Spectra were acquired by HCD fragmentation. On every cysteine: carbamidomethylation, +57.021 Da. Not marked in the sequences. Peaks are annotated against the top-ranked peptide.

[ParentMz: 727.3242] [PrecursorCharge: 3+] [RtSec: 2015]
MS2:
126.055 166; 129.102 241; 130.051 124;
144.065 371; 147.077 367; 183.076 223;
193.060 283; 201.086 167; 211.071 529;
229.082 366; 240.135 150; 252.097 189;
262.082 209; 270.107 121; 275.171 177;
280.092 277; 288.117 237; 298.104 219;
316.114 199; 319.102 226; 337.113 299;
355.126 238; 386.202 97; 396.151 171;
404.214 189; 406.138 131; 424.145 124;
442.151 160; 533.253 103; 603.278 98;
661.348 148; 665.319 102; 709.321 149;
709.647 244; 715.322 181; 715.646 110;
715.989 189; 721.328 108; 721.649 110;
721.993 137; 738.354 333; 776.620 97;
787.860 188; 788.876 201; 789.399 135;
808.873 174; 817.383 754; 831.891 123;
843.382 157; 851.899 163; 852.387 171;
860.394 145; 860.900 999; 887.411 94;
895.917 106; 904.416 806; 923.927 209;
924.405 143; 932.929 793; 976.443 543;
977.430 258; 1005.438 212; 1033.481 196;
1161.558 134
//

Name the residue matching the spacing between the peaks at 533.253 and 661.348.
The residue matching the gap of 128.095 is lysine (K), residue mass 128.095.

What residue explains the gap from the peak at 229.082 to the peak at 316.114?
The separation is 87.032, consistent with serine (S) at residue mass 87.032.

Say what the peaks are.
  147.08 y1 +Q
  275.17 y2 +K
  404.21 y3 +E
  533.25 y4 +E
  661.35 y5 +K
  789.40 y6 +Q
  1033.48 y8 +ED
  1161.56 y9 +K
  738.35 y12(2+) +GEQ
  788.88 y13(2+) +T
  817.38 y14(2+) +G
  860.90 y15(2+) +S
  904.42 y16(2+) +S
  932.93 y17(2+) +G
  976.44 y18(2+) +S
  229.08 b2 +[+42.0106]-EG
  316.11 b3 +S
  130.05 y1-NH3
  386.20 y3-H2O
  887.41 y7-NH3
  808.87 y14-NH3(2+)
  851.90 y15-H2O(2+)
  852.39 y15-NH3(2+)
  895.92 y16-NH3(2+)
  923.93 y17-H2O(2+)
  924.41 y17-NH3(2+)
  211.07 b2-H2O
  298.10 b3-H2O
  355.13 b4-H2O
  442.15 b5-H2O
  144.07 a1
  201.09 a2
  288.12 a3
  721.33 p-H2O(3+)
  721.65 p-NH3(3+)

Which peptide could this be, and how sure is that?
  [+42.0106]-EGSGSSGTGEQKEDQKEEKQ (prob. 0.99)